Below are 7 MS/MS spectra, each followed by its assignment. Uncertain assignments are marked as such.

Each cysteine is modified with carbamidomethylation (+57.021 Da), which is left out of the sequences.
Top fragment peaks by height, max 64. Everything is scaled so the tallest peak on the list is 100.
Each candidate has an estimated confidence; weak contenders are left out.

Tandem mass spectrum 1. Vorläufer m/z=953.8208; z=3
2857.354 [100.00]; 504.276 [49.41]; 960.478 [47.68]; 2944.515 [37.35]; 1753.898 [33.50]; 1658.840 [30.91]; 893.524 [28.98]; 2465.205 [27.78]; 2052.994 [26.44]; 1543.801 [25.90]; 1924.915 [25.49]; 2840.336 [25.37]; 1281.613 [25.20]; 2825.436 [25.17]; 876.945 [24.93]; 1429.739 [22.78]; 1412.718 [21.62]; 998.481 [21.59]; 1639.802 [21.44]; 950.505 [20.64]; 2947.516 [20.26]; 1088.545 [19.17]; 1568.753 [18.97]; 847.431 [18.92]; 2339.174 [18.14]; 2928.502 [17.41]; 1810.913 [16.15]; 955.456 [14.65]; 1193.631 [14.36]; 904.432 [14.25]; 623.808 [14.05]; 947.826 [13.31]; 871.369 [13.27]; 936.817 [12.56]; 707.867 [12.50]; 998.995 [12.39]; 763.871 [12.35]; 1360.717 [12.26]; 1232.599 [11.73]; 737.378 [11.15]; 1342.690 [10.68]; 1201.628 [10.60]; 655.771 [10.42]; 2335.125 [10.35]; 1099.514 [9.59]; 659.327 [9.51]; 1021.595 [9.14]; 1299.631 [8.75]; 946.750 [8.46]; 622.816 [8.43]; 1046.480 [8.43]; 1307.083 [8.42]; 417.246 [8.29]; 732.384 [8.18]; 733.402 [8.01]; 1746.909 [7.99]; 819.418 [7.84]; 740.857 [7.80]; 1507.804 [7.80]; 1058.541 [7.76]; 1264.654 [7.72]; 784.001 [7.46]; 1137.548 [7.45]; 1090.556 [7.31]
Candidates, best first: none found
Neutral mass: 2858.441 Da

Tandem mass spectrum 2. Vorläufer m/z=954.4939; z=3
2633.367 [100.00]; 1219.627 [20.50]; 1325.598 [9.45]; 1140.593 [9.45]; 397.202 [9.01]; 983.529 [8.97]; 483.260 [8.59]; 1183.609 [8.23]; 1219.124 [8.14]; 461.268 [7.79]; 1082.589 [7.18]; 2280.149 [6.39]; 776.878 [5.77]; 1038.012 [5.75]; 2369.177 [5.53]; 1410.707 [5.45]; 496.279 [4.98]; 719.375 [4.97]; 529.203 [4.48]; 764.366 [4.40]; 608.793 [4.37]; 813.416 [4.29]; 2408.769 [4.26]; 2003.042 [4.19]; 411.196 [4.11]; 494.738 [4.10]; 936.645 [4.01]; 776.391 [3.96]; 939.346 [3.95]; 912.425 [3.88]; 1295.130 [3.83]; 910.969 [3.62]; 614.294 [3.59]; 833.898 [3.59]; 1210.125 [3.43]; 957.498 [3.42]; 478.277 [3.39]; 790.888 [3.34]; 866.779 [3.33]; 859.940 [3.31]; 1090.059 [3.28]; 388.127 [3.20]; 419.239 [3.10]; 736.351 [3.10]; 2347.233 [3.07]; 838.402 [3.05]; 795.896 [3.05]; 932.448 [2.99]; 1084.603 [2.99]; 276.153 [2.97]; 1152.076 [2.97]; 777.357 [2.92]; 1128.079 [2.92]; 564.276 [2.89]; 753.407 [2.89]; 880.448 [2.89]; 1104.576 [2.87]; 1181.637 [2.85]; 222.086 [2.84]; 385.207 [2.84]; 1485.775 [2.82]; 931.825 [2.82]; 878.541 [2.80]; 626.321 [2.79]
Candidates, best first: none found
Neutral mass: 2860.460 Da

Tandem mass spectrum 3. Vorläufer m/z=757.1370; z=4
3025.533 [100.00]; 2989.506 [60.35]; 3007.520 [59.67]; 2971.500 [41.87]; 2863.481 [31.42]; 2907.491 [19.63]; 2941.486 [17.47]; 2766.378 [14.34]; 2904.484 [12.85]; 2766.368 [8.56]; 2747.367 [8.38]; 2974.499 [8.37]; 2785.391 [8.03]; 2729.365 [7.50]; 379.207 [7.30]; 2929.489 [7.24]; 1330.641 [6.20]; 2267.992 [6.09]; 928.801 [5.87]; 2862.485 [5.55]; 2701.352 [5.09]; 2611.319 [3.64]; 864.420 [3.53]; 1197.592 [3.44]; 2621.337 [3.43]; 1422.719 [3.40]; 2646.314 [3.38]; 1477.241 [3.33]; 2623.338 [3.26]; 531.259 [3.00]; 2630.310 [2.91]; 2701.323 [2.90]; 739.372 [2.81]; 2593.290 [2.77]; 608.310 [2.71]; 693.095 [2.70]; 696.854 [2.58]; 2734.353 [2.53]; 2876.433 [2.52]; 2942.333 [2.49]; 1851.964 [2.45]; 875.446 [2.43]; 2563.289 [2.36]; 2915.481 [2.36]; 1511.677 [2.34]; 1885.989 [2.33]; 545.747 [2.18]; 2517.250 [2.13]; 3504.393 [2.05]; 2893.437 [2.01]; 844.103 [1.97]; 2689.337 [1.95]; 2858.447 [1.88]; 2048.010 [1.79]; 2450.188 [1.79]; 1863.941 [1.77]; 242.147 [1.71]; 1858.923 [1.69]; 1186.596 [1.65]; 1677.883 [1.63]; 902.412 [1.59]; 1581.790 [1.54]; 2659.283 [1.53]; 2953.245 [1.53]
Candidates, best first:
#1 LQHLENELTHDIITK[+162.0528]FLENEDRR: very weak, 30%
Neutral mass: 3024.519 Da
Peak labels: 928.80 -> y21^3 | 696.85 -> y21^4 | 242.15 -> b2 | 379.21 -> b3 | 864.42 -> b7 | 608.31 -> b10^2 | 1330.64 -> b11 | 1677.88 -> y12-H2O | 2630.31 -> y20-NH3 | 2766.37 -> y21-H2O | 531.26 -> b9-NH3^2 | 1197.59 -> b10-H2O | 2563.29 -> b20-NH3 | 3025.53 -> precursor

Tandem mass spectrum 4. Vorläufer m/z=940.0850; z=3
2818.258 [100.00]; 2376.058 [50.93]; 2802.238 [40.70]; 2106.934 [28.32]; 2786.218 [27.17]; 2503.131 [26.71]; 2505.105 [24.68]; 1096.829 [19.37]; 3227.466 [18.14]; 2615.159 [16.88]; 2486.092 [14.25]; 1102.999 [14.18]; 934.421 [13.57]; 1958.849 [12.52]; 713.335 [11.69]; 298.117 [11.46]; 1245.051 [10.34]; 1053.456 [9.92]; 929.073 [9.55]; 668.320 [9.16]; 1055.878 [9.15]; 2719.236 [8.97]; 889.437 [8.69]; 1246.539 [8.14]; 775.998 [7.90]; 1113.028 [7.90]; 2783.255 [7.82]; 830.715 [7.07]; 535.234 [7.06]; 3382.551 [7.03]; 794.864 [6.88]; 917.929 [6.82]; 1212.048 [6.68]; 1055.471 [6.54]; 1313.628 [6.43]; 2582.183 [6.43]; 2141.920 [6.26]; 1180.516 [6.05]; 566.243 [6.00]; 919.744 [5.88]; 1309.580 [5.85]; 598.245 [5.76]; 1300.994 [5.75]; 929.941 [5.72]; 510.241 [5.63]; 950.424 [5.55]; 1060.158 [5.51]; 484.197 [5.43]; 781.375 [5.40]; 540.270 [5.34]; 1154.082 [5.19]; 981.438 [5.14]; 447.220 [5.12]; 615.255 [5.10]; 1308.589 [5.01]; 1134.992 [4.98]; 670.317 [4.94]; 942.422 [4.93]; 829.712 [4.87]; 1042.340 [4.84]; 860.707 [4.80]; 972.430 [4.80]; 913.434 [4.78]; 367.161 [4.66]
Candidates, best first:
#1 WQQGNVFSCSVM[+15.9949]HEALHNHYTQ[+0.9840]K: weak, 45%
#2 WQQGNVFSCSVM[+15.9949]HEALHN[+0.9840]HYTQK: very weak, 10%
The fragments leave the site open.
Neutral mass: 2817.233 Da
Peak labels (first sequence): 540.27 -> y4 | 1958.85 -> y16 | 1053.46 -> y17^2 | 1103.00 -> y18^2 | 2376.06 -> y20 | 713.34 -> b6 | 2141.92 -> b18 | 2486.09 -> y21-H2O | 2615.16 -> y22-NH3 | 298.12 -> b2-NH3 | 934.42 -> precursor-NH3^3 | 2818.26 -> precursor

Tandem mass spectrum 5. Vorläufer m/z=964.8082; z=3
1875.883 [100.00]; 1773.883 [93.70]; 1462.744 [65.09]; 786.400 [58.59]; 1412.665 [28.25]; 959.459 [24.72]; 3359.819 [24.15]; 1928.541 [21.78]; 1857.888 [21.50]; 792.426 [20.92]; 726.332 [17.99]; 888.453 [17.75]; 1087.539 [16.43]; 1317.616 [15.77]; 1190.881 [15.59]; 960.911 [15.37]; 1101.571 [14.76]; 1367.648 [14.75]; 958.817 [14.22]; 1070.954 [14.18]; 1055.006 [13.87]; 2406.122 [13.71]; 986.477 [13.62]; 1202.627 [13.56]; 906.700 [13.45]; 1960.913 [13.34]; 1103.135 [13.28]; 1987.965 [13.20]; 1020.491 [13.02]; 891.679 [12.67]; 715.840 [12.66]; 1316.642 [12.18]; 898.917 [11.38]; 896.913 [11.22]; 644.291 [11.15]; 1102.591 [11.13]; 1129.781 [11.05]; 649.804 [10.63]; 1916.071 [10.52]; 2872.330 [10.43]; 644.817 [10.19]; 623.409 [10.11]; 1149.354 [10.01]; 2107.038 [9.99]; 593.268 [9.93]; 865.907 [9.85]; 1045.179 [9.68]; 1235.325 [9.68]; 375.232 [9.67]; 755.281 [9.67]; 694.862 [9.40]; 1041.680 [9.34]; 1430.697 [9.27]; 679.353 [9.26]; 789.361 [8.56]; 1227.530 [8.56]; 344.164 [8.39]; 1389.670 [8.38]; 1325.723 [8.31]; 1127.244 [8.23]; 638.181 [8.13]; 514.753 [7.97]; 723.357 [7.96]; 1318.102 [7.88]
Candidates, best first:
#1 IVQTYHVN[+0.9840]MAGTNPYTTITPQEIN[+0.9840]GK: very weak, 35%
#2 IVQ[+0.9840]TYHVNMAGTNPYTTITPQEIN[+0.9840]GK: very weak, 10%
The fragments leave the site open.
Neutral mass: 2891.403 Da
Peak labels (first sequence): 786.40 -> y7 | 1101.57 -> y10 | 1202.63 -> y11 | 1462.74 -> y13 | 1087.54 -> b9 | 1316.64 -> b12 | 1430.70 -> b13 | 715.84 -> b13^2 | 2107.04 -> b19 | 723.36 -> y13-NH3^2 | 649.80 -> b12-H2O^2 | 1412.67 -> b13-H2O | 1875.88 -> b17-NH3 | 1987.97 -> b18-H2O | 958.82 -> precursor-H2O^3

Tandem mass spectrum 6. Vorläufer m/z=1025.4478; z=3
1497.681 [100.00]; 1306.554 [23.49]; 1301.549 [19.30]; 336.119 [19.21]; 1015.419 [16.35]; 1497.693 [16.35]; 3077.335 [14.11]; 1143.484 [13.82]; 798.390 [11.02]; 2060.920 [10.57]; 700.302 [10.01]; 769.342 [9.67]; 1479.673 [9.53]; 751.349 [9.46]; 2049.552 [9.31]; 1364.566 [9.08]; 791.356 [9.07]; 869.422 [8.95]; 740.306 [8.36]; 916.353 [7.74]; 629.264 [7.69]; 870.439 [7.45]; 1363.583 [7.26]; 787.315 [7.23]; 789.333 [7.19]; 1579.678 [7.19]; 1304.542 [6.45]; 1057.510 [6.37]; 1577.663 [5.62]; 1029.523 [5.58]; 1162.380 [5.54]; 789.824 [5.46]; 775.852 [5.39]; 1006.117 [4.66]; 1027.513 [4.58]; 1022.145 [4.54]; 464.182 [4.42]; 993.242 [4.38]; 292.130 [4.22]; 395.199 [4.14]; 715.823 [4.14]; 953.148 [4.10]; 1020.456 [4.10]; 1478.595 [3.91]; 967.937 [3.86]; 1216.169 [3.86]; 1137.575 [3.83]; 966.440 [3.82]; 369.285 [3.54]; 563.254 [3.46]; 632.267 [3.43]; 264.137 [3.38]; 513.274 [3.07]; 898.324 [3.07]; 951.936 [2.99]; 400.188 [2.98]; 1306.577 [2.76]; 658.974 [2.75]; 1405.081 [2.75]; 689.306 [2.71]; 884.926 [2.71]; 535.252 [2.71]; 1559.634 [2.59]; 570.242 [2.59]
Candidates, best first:
#1 SPVDESGDEVQYGDVPVEN[+0.9840]GMAPFFEMK: moderate, 80%
Neutral mass: 3073.322 Da
Peak labels: 798.39 -> y6 | 869.42 -> y7 | 1301.55 -> y11 | 1497.68 -> y13 | 966.44 -> y17^2 | 787.32 -> b8 | 916.35 -> b9 | 1015.42 -> b10 | 1143.48 -> b11 | 1306.55 -> b12 | 1363.58 -> b13 | 1478.60 -> b14 | 1577.66 -> b15 | 1479.67 -> y13-H2O | 1559.63 -> b15-H2O | 264.14 -> internal QY-CO | 292.13 -> internal QY | 336.12 -> internal YGD | 464.18 -> internal QYGD | 629.26 -> internal PVEN[+0.9840]GM

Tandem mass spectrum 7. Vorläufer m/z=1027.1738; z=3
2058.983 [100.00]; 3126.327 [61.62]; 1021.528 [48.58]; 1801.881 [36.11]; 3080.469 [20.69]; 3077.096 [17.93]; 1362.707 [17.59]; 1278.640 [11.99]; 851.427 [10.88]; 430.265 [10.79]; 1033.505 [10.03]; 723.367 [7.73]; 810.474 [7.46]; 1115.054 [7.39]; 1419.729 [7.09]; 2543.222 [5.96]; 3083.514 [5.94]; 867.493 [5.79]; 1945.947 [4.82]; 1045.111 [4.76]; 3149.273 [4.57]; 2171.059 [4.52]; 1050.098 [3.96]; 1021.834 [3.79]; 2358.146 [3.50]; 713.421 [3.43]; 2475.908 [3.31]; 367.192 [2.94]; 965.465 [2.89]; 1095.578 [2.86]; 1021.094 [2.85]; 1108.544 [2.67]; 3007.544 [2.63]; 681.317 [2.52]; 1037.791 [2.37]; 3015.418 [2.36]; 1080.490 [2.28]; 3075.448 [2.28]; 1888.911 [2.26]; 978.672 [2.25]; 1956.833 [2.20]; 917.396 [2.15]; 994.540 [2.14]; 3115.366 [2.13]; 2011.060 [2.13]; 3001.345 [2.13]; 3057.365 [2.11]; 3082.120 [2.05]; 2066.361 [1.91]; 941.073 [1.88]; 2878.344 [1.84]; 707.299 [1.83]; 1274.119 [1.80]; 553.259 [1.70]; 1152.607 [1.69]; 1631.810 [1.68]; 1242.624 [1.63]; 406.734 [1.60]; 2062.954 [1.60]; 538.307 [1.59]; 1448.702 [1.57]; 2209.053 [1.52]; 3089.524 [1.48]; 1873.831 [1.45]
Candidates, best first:
#1 GIP[+15.9949]GPVGEQGLP[+15.9949]GSP[+15.9949]GPDGPP[+15.9949]GPMGPP[+15.9949]GLP[+15.9949]GLK: moderate, 70%
Neutral mass: 3078.500 Da
Peak labels: 430.27 -> y4 | 713.42 -> y7 | 810.47 -> y8 | 867.49 -> y9 | 1095.58 -> y11 | 1152.61 -> y12 | 1362.71 -> y14 | 1419.73 -> y15 | 1631.81 -> y17 | 1801.88 -> y19 | 1888.91 -> y20 | 1945.95 -> y21 | 2058.98 -> y22 | 1115.05 -> y24^2 | 2543.22 -> y27 | 723.37 -> b8 | 851.43 -> b9 | 1021.53 -> b11 | 1278.64 -> b14 | 1448.70 -> b16 | 553.26 -> internal P[+15.9949]GPVGE

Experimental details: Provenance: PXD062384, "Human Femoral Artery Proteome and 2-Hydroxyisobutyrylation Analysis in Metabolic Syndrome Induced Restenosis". The sample was obtained from Homo sapiens. The digestion used trypsin. Instrument: timsTOF Pro. Peaks come from MaxQuant's processed lists, in which most multiply charged fragments are given as 1+.